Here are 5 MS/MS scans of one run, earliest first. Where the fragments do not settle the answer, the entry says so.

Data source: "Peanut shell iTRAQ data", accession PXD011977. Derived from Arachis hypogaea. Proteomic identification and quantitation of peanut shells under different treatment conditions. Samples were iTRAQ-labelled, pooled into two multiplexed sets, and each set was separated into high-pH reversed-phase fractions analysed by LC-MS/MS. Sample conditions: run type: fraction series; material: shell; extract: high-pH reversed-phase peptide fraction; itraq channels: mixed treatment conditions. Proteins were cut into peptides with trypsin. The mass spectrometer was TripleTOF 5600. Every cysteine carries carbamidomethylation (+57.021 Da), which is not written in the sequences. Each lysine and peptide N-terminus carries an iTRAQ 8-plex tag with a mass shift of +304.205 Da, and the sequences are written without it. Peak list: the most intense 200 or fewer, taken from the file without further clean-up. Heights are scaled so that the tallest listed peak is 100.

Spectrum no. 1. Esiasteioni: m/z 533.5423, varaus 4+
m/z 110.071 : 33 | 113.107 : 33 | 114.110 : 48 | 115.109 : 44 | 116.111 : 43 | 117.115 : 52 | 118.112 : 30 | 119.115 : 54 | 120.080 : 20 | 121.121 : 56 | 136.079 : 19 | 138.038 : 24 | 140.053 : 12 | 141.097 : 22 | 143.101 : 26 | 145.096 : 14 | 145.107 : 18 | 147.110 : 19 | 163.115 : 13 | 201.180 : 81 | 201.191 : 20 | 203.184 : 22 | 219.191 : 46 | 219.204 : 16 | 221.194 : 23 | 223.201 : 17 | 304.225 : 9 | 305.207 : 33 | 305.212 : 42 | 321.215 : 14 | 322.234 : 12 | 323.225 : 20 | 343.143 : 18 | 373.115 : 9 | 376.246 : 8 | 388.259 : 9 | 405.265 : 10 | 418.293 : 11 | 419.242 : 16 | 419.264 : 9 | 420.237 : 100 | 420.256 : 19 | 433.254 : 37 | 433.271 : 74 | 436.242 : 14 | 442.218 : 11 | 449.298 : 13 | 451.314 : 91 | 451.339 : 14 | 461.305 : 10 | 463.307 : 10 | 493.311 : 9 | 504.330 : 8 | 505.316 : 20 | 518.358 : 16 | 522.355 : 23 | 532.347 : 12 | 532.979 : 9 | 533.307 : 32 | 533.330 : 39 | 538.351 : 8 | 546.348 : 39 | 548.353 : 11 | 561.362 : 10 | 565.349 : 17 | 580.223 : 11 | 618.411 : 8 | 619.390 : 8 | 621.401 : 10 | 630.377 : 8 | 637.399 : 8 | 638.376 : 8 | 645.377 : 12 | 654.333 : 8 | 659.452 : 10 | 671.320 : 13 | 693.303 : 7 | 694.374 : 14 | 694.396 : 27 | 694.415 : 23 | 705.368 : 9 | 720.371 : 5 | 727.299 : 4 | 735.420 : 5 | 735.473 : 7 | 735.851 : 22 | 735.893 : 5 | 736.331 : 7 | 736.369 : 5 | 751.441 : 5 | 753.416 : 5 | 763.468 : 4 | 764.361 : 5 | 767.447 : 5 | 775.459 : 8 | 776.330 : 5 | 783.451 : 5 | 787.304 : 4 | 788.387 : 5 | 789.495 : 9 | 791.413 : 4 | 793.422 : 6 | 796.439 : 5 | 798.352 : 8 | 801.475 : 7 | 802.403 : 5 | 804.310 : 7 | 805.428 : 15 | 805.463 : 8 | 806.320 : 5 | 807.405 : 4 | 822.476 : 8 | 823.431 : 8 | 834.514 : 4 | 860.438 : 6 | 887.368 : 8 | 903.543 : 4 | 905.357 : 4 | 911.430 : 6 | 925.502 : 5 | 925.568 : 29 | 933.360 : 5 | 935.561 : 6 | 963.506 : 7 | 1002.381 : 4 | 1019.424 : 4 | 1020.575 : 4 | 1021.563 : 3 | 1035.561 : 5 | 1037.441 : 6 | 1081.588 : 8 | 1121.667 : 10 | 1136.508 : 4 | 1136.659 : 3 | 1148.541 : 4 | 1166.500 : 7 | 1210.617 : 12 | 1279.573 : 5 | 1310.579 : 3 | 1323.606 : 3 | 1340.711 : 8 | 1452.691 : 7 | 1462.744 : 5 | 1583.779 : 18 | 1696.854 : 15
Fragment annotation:
y1 +K 451.31
y2 +S 538.35
y4 +EE 796.44
y6 +RE 1081.59
y7 +E 1210.62
y8 2+ +M 671.32
y9 2+ +E 735.85
y10 +L 1583.78
y11 +L 1696.85
b1 +Q 433.27
b2 +L 546.35
b3 +L 659.45
b9 1462.74
y9-H2O 1452.69
a2 518.36
whole tag 305.21
reporter 113.11
reporter 114.11
reporter 115.11
reporter 116.11
reporter 117.12
reporter 118.11
reporter 119.12
reporter 121.12
Possible identities: {"QLLEMEREEESK selected as M+2": "near certain, 99%"}
Monoisotopic mass: 2128.1295 Da | Bonds covered: 10 of 11

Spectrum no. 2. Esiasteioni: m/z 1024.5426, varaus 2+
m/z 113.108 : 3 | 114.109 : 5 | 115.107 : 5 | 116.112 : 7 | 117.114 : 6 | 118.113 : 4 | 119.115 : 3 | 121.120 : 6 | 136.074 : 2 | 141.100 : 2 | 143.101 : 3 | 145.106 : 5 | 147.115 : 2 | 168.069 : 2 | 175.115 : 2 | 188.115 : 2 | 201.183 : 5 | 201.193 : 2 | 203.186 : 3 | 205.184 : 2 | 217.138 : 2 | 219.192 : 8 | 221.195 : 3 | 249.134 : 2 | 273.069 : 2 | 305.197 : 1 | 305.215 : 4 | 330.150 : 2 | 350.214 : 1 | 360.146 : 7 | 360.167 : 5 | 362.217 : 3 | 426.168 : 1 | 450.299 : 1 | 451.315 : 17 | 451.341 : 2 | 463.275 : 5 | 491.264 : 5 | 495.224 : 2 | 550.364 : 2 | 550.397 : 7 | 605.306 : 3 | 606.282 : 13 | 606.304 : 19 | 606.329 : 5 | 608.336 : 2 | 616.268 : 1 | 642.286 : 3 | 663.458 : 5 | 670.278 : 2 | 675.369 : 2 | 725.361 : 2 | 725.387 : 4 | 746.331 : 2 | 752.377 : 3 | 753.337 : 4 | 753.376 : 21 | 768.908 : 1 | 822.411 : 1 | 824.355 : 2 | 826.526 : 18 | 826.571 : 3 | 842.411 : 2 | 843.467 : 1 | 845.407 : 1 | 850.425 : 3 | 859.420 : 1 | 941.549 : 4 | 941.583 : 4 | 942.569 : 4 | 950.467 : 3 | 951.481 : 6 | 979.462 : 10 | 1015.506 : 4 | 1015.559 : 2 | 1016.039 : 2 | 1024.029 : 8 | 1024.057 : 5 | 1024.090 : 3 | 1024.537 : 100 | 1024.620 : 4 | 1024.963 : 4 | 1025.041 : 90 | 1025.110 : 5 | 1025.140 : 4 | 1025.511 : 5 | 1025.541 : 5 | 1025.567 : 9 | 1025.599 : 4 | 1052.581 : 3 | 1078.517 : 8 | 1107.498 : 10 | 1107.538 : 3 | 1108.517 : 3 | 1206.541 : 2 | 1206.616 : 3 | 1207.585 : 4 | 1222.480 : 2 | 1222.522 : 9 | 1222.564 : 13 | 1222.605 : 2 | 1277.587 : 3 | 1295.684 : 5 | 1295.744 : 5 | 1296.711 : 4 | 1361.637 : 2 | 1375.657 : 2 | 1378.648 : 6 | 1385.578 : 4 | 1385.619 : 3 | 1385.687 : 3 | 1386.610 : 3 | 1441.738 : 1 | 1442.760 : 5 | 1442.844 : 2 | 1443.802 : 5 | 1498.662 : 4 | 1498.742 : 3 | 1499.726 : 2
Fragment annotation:
y1 +K 451.32
y2 +V 550.40
y3 +I 663.46
y4 +Y 826.53
y5 +N[+0.9840] 941.55
y9 1442.76
b3 +GED 606.30
b4 +F 753.38
b5 +P 850.43
b6 +E 979.46
b7 +Q 1107.54
b8 +N[+0.9840] 1222.56
b9 +Y 1385.62
y6-NH3 1052.58
a2 463.28
precursor-NH3 2+ 1016.04
precursor 2+ 1024.54
PEQN[+0.9840]YI internal 746.33
imm Y 136.07
whole tag 305.22
reporter 113.11
reporter 114.11
reporter 115.11
reporter 116.11
reporter 117.11
reporter 118.11
reporter 119.12
reporter 121.12
precursor 2+ iso1 1025.04
Possible identities: {"GEDFPEQN[+0.9840]YIVK": "near certain, 99%"}
Monoisotopic mass: 2047.0723 Da | Bonds covered: 9 of 11

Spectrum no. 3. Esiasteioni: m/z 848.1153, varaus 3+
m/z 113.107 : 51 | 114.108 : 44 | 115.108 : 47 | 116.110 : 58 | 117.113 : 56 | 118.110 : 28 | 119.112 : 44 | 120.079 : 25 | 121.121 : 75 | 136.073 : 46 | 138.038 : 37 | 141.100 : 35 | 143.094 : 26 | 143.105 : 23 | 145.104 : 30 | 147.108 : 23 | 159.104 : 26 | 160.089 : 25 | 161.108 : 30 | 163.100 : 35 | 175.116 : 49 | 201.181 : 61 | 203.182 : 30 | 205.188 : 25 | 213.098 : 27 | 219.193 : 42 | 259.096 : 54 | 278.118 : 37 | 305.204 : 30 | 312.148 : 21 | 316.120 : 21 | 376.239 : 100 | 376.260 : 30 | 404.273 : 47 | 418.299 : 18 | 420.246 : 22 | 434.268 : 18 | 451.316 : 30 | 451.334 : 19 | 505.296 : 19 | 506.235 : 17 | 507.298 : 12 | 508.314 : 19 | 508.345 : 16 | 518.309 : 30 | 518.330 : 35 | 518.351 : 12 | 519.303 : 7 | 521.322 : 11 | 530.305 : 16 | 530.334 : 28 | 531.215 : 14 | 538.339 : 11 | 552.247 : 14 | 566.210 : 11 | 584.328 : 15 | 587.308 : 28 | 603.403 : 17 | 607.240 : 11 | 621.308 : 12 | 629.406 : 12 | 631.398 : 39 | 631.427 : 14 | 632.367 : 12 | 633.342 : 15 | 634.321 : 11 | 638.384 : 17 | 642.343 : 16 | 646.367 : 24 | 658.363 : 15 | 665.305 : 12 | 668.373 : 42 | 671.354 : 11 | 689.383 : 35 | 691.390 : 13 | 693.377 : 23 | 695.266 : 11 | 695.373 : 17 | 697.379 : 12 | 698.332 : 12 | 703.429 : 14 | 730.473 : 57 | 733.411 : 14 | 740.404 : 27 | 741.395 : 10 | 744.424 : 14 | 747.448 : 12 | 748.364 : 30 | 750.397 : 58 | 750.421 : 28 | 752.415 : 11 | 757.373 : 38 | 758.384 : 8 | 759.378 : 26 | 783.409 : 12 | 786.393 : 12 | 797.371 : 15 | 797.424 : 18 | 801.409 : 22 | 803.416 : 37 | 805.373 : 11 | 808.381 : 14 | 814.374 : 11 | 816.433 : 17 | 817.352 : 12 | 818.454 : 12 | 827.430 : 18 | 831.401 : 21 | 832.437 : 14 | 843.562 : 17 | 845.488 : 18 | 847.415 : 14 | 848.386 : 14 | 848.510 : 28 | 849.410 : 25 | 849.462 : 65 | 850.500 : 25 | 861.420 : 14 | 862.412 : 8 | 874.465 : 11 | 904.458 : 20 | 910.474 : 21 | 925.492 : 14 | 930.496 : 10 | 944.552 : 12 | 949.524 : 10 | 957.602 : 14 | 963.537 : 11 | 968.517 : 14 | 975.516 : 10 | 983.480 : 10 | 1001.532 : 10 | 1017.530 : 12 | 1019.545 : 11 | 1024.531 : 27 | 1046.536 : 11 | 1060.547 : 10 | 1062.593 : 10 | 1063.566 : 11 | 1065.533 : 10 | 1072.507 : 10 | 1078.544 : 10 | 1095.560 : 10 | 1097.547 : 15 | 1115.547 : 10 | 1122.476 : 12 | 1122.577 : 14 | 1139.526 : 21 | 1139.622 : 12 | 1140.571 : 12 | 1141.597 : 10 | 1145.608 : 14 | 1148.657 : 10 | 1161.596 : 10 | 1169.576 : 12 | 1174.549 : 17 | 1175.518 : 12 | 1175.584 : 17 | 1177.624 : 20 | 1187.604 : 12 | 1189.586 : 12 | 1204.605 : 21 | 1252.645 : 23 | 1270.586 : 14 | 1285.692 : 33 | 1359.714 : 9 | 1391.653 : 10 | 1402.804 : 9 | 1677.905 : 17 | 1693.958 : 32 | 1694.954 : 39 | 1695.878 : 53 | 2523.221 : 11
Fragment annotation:
y1 +K 451.32
y2 +G 508.35
y3 +C 668.37
y4 +E 797.42
y7 +GGI 1024.53
y9 +IN[+0.9840] 1252.65
y11 2+ +NI 740.40
y15 2+ 925.49
b3 +APG 530.33
b4 +Y 693.38
b5 +G 750.40
b9 1177.62
b7-H2O 944.55
imm Y 136.07
reporter 113.11
reporter 114.11
reporter 115.11
reporter 116.11
reporter 117.11
reporter 118.11
reporter 119.11
reporter 121.12
Possible identities: {"APGYGVITNIIN[+0.9840]GGIECGK": "long shot, 25%", "other": "likely, 75%"}

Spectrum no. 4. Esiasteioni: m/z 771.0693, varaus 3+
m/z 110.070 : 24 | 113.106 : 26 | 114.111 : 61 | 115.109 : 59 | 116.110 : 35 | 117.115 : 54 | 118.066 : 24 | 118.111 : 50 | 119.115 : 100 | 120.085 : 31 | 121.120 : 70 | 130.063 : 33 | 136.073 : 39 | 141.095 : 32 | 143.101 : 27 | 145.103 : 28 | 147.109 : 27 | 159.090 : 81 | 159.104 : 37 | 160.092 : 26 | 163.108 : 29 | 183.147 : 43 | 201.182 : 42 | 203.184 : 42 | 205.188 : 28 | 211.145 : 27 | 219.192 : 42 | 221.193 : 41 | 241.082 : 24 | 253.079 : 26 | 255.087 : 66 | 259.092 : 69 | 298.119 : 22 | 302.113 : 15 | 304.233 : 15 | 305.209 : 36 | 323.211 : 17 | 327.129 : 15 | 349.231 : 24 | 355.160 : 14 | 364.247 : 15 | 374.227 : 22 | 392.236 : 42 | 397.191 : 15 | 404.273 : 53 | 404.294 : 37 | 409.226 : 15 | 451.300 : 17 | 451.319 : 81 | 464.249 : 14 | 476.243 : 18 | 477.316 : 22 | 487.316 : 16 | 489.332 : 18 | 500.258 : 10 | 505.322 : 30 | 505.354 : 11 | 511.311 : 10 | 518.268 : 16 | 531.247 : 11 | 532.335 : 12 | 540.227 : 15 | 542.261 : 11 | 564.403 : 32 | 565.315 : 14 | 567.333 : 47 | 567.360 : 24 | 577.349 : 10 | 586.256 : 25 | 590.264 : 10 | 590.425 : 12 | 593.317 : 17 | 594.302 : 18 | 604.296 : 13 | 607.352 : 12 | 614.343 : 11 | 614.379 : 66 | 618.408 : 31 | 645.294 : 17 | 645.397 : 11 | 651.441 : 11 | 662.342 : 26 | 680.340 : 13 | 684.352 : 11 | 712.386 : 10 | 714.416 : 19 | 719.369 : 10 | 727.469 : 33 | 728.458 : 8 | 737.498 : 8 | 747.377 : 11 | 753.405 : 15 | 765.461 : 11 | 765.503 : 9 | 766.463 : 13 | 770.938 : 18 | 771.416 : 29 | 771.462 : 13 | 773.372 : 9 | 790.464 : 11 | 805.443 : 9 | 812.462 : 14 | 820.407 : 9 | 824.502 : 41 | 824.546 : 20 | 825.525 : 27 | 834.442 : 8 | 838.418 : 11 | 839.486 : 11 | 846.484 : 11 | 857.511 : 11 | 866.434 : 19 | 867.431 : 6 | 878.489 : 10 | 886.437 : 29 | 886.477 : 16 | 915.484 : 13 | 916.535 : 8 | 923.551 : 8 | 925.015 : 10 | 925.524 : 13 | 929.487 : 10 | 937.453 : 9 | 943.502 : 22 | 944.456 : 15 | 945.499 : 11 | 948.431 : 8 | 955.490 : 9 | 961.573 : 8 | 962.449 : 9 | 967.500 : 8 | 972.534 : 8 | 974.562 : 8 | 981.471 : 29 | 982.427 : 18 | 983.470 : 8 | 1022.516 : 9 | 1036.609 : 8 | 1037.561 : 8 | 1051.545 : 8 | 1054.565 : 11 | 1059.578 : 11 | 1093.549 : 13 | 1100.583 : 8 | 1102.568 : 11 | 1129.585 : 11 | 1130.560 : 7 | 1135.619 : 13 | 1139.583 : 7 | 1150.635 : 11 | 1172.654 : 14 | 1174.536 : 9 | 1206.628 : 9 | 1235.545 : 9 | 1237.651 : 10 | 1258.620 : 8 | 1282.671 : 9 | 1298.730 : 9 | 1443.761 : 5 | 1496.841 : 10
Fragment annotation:
y1 +K 451.32
y2 +Y 614.38
y3 +L 727.47
y4 +P 824.50
b1 +V 404.27
b2 +Y 567.33
b3 +F 714.42
b5 +GN[+0.9840] 886.48
y6-H2O 1036.61
y6-NH3 1037.56
imm Y 136.07
imm W 159.09
reporter 113.11
reporter 114.11
reporter 115.11
reporter 116.11
reporter 117.12
reporter 118.11
reporter 119.12
reporter 121.12
imm W iso1 160.09
Possible identities: {"VYFGN[+0.9840]GWQETPLYK": "likely, 80%", "VYFGNGWQETPLYK selected as M+1": "long shot, 5%", "other": "long shot, 15%"}
A deamidated peptide is hard to tell from a heavier isotope of the unmodified one.

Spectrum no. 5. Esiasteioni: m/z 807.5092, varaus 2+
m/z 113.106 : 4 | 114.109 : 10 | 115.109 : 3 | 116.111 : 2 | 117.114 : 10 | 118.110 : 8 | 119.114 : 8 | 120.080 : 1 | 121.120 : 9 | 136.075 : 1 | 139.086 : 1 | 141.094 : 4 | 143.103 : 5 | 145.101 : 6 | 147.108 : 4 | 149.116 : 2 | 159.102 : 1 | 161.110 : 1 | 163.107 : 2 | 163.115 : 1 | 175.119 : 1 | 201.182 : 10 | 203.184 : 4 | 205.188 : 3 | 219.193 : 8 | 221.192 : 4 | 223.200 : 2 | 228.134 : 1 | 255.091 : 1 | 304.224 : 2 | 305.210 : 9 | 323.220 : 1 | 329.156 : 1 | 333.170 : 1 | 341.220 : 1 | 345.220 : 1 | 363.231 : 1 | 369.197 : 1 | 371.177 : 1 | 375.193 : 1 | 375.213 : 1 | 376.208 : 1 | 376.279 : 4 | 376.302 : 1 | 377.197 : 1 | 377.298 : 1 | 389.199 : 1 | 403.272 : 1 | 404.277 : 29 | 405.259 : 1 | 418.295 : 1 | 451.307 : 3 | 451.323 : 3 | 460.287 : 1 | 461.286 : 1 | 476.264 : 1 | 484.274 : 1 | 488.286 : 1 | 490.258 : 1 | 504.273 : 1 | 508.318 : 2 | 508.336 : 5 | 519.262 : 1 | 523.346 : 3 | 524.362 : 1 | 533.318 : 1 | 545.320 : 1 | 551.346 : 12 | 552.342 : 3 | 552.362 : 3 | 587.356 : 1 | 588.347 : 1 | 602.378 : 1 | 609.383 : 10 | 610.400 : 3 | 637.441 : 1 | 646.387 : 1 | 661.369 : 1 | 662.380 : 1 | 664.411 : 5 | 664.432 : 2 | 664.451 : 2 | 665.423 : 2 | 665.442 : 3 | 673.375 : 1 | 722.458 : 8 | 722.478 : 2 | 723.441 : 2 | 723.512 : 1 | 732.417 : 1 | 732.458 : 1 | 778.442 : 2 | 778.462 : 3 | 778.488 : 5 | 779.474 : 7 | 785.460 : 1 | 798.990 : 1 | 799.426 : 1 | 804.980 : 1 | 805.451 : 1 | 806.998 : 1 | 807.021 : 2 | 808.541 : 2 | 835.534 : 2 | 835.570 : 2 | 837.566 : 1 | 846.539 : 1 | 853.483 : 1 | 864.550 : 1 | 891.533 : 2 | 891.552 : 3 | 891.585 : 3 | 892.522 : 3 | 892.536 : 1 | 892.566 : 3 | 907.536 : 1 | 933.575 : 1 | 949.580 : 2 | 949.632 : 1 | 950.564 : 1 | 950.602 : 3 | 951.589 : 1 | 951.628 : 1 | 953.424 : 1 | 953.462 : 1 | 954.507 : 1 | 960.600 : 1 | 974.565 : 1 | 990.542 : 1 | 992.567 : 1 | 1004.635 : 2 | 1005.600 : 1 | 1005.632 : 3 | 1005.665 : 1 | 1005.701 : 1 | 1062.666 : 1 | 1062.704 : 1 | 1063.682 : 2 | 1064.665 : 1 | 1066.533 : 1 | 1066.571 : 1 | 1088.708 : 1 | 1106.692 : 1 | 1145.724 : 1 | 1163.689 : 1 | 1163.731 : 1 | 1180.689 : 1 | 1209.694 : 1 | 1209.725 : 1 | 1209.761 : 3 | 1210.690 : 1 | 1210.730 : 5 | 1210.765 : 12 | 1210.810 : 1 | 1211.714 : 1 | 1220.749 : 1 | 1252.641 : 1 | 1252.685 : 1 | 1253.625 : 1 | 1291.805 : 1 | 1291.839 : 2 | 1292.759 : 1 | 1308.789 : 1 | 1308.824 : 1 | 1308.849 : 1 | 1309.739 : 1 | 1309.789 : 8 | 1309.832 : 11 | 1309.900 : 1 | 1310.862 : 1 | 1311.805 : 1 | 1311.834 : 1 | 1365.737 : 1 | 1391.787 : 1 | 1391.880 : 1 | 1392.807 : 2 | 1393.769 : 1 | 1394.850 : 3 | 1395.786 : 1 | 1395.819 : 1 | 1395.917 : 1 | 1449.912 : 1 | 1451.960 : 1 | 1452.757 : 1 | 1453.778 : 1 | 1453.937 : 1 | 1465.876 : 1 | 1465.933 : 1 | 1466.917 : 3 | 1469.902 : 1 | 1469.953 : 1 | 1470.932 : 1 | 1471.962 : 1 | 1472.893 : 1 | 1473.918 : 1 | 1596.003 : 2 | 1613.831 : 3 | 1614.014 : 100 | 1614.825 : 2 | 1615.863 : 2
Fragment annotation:
y1 +K 451.32
y2 +G 508.34
y3 +T 609.38
y4 +I 722.48
y5 +I 835.57
y6 +N[+0.9840] 950.60
y7 +L 1063.68
y8 +F 1210.73
b1 +V 404.28
b2 +F 551.35
b3 +L 664.43
b4 +N[+0.9840] 779.47
b5 +I 892.57
b6 +I 1005.63
b7 +T 1106.69
b8 +G 1163.69
y6-NH3 933.58
a1 376.28
a2 523.35
a5 864.55
precursor-NH3 2+ 798.99
precursor 1614.01
reporter 113.11
reporter 114.11
reporter 115.11
reporter 116.11
reporter 117.11
reporter 118.11
reporter 119.11
reporter 121.12
Possible identities: {"VFLN[+0.9840]IITGK": "likely, 75%", "VFLNIITGK selected as M+1": "long shot, 25%"}
A deamidated peptide is hard to tell from a heavier isotope of the unmodified one.